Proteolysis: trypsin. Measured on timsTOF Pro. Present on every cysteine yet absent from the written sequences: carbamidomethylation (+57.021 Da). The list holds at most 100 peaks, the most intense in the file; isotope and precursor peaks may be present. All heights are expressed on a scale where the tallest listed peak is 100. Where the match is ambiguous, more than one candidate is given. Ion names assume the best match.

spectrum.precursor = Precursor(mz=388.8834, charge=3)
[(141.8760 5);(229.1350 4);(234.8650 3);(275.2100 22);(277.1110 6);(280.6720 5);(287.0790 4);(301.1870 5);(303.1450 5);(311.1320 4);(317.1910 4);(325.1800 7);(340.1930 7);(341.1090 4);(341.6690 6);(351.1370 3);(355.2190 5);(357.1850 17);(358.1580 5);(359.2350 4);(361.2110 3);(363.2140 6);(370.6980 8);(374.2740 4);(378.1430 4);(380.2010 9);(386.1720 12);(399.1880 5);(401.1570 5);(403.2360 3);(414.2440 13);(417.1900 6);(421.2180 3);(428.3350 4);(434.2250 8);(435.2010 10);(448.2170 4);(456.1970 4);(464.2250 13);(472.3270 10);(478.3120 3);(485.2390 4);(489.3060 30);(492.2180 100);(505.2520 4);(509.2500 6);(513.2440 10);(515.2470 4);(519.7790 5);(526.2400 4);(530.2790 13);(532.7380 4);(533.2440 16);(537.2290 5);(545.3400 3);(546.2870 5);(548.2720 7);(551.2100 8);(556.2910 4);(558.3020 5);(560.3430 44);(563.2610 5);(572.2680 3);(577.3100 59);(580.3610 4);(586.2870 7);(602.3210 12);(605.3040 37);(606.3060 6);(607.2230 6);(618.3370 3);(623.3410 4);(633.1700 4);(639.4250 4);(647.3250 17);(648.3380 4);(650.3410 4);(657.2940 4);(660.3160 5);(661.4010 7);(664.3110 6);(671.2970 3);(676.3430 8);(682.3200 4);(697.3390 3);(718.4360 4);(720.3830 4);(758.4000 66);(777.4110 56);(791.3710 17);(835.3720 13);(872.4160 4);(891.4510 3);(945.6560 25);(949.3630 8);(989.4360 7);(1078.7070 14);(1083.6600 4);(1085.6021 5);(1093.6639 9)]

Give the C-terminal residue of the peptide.
It is lysine (K).

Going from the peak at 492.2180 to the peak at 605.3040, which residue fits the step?
Observed 113.0860, residue mass 113.0841, matched to leucine or isoleucine (L/I).

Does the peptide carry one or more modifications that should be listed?
Negative.

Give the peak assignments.
- y2, 275.2100
- y5^2, 280.6720
- b2-NH3, 303.1450
- y3, 374.2740
- y8-H2O^2, 414.2440
- b3-H2O, 417.1900
- b3, 435.2010
- a4, 464.2250
- y4, 489.3060
- b4, 492.2180
- y5, 560.3430
- a5, 577.3100
- b5, 605.3040
- b5 isotope, 606.3060
- b6, 676.3430
- b7, 791.3710
- b8-H2O, 872.4160

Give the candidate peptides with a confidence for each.
  YRDGIADVKK - 0.99